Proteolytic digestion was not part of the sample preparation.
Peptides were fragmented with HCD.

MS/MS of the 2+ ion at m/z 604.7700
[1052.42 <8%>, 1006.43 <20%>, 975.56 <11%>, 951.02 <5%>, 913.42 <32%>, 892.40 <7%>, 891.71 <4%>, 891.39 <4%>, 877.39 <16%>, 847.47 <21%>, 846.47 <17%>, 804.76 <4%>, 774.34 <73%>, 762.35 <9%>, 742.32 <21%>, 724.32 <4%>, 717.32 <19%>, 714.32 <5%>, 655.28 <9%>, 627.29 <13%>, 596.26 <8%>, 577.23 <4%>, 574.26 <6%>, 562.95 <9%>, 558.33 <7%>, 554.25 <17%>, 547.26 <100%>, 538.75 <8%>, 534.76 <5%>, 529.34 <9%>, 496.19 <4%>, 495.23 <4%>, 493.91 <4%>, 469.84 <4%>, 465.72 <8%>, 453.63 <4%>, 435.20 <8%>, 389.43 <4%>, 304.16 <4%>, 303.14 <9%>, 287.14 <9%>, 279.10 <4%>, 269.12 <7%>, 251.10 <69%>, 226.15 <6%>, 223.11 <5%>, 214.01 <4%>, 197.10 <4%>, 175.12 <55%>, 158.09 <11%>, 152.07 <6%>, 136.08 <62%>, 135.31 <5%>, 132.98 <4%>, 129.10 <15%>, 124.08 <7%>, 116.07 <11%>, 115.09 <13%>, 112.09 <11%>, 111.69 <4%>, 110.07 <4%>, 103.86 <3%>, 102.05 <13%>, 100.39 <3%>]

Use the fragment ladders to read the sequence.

For the precursor at m/z 604.7700 in charge state 2+, the neutral mass is 1207.525 Da.

Series: y; read from: C-terminus; start: water plus a proton (19.018):
y1 175.12: +156.10 = R
y2 304.16: +129.04 = E
y4 554.25: +250.09 = a gap consistent with C + F, or S + Y
y5 717.32: +163.07 = Y
y6 774.34: +57.02 = G
End of the y ladder to MH+: 434.19 = a gap that this step does not resolve

We read the b series from the N-terminus, starting from a proton (1.007):
b2 279.10: +278.09 = a gap consistent with D + Y, or F + M, or M + M(+15.99)
b3 435.20: +156.10 = R
b5 655.28: +220.08 = a gap consistent with G + Y
b6 742.32: +87.04 = S
Last b ion to whole peptide (MH+, less water): 448.20 = a gap that this step does not resolve

Joining the ladders at b 742.32 and y 304.16: 163.06 = Y

These singly charged ions give only part of the sequence: [278.09 Da]RGYSYER.

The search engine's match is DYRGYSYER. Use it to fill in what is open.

The gap of 278.09 is DY, calculated 278.090.
Total: 1207.526 Da calculated, 1207.525 Da from the precursor.

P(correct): 99%
Explained peaks:
102.05  immonium E
112.09  immonium R-NH3
136.08  immonium Y
158.09  y1-NH3
175.12  y1
251.10  a2
279.10  b2
287.14  y2-NH3
304.16  y2
435.20  b3
465.72  y7²⁺
538.75  y8-NH3²⁺
547.26  y8²⁺
554.25  y4
596.26  prec-NH3²⁺
627.29  a5
655.28  b5
714.32  a6
717.32  y5
742.32  b6
774.34  y6
913.42  y7-NH3